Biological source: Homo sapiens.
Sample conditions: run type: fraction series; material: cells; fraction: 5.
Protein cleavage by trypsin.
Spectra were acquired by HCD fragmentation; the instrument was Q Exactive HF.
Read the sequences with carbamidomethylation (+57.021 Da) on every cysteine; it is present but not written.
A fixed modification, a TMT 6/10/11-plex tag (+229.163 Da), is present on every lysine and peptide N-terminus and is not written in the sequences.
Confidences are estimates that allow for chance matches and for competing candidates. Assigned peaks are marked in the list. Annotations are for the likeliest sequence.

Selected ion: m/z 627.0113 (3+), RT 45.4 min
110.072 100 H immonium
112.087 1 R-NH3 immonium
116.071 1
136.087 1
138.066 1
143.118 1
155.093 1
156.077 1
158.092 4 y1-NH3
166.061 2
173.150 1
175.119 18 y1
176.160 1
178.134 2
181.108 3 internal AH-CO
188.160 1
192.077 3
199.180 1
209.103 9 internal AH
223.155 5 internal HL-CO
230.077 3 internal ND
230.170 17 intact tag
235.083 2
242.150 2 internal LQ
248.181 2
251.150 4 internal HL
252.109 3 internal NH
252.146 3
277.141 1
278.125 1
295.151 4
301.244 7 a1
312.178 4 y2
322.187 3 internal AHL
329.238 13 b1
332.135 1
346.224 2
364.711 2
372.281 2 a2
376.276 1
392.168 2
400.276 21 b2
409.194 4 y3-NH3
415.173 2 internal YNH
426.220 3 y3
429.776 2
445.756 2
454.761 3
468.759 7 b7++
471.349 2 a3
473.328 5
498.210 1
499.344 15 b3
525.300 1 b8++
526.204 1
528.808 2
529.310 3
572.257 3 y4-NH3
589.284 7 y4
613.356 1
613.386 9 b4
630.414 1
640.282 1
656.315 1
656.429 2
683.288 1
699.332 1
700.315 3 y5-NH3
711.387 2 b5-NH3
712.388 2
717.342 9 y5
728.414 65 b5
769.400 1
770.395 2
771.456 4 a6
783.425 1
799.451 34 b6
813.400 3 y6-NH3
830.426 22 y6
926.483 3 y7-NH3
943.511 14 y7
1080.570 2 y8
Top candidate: VAVNDAHLLQYNHR
Estimated probability: 99%
Close rivals: none in contention
Calculated mass: 1878.0063 Da | Precursor error: +3.1 ppm | Protein's organism: Homo sapiens | Residues the ladder does not order: none